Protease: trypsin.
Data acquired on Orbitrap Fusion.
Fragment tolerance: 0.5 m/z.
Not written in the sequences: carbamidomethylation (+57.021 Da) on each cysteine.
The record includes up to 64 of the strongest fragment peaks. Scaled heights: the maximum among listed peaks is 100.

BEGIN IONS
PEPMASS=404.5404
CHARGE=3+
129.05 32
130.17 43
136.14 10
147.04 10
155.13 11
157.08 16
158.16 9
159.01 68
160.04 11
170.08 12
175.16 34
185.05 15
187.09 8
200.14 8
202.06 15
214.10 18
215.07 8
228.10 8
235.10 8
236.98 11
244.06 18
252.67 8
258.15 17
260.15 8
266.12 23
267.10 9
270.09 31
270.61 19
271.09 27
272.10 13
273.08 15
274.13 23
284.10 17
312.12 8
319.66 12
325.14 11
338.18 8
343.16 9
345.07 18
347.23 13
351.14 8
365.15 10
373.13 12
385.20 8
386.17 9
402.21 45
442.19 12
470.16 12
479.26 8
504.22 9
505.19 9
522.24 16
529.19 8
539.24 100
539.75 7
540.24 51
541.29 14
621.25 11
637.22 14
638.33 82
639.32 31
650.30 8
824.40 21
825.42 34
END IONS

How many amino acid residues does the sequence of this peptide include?
The peptide has 9 residues.

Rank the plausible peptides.
SNWWVHQVR (very strong)

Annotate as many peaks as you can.
mz,ion
157.08,y1-18
159.01,Imm-W
175.16,y1
185.05,b2-17
202.06,b2
270.09,y4^2
274.13,y2
319.66,y5^2
385.20,y3-17
402.21,y3
470.16,b7^2
539.24,y4
638.33,y5
639.32,y5 isotope
824.40,y6